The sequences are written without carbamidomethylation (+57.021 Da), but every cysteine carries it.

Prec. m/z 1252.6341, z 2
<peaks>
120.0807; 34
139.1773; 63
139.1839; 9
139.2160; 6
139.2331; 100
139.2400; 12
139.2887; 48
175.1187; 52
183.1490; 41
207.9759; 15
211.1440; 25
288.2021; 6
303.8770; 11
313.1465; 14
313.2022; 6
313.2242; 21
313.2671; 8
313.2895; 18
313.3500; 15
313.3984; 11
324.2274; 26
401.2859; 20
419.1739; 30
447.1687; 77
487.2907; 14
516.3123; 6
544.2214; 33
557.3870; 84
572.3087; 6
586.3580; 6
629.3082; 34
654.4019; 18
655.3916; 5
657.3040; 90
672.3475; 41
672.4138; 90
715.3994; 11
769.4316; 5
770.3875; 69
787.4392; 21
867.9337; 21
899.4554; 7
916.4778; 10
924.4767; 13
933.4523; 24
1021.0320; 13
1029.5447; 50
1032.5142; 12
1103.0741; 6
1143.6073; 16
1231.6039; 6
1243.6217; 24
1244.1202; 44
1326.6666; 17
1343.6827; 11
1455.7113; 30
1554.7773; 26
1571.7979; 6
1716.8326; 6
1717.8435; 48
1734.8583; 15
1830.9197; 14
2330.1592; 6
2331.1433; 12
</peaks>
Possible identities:
  [-17.0265]-QMGFPLIYVEAEQVEDDRLLR 90%
Molecular formula: C112H174N28O35S | Monoisotopic mass: 2503.2417 Da | Mass error: +4.8 ppm | Intensity explained: 73% | Bonds covered: 16 of 20 | Organism: Homo sapiens | Observed mass: 2503.254 Da | Order not shown by the fragments: Q1-G3, A11-E12, Q13-V14
Fragment annotation: y(1) +R (175.1187); y(2) +L (288.2021); y(3) +L (401.2859); y(4) +R (557.3870); y(5) +D (672.4138); y(6) +D (787.4392); y(7) +E (916.4778); y(9) +QV (1143.6073); y(11) +AE (1343.6827); y(11)²⁺ (672.3475); y(13) +VE (1571.7979); y(14) +Y (1734.8583); y(14)²⁺ (867.9337); y(15)²⁺ +I (924.4767); y(17)²⁺ +PL (1029.5447); y(18)²⁺ +F (1103.0741); b(4) (447.1687); b(5) +P (544.2214); b(6) +L (657.3040); b(7) +I (770.3875); b(8) +Y (933.4523); b(9) +V (1032.5142); y(5)-H2O (654.4019); y(5)-NH3 (655.3916); y(6)-H2O (769.4316); y(7)-NH3 (899.4554); y(11)-NH3 (1326.6666); y(12)-NH3 (1455.7113); y(13)-NH3 (1554.7773); y(15)-NH3 (1830.9197); y(17)-NH3²⁺ (1021.0320); a(4) (419.1739); a(6) (629.3082); prec-H2O²⁺ (1243.6217); prec-NH3²⁺ (1244.1202); int PL-CO (183.1490); int PL (211.1440); int PLI (324.2274); int PLIY (487.2907); int PLIYV (586.3580); int PLIYVE (715.3994); Imm-F (120.0807)

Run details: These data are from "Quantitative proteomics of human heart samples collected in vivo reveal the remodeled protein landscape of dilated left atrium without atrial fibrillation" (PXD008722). Organism: Homo sapiens. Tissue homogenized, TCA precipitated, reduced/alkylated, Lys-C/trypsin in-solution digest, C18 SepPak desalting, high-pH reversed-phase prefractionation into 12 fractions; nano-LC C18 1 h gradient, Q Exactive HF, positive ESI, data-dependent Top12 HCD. Recorded for this sample: material: right atrium biopsy; clinical group: mitral valve regurgitation; fraction: 8. Peptides were produced with trypsin as the protease. Fragmentation mode: HCD.